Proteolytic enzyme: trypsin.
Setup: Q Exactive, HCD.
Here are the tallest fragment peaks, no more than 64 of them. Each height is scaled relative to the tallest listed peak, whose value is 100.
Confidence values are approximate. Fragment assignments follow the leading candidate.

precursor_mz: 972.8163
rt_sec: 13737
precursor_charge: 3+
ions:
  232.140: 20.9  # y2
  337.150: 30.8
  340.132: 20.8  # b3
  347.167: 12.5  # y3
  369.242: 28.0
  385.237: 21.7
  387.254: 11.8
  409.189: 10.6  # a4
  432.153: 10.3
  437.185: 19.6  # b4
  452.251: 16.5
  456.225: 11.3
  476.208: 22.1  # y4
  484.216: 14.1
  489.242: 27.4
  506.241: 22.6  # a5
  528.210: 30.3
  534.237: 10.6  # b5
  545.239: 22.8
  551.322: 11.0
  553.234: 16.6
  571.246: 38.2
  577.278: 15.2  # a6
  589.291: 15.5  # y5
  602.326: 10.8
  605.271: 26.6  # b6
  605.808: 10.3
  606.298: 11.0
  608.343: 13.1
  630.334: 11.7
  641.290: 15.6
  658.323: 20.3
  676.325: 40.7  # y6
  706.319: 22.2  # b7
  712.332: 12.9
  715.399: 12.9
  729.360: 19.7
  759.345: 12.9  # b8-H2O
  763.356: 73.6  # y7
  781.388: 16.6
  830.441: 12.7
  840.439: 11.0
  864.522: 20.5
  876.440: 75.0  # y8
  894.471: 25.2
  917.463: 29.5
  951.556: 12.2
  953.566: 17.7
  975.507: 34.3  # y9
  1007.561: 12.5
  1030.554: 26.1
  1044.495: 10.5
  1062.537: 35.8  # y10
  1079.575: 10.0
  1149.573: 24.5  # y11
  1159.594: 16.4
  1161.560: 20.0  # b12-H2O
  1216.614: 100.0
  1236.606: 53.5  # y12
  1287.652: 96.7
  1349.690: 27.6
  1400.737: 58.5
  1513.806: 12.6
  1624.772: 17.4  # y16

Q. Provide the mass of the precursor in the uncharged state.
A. 2915.427 Da, obtained as 3 × (m/z − 1.00728).

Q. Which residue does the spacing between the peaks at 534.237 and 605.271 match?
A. The peaks are 71.034 apart, matching alanine (A) with residue mass 71.037.

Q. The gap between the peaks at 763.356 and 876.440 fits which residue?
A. A gap of 113.084 fits leucine or isoleucine (L/I), residue mass 113.084.

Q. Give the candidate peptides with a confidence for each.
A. [-17.0265]-QPMPPATATTTVLGSMLSSSVLSSLEDGR
Conf.: firm, 99%

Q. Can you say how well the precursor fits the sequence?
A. Since the calculated m/z is 972.8158, the error works out to +0.5 ppm.

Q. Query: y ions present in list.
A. y2, y3, y4, y5, y6, y7, y8, y9, y10, y11, y12 and y16.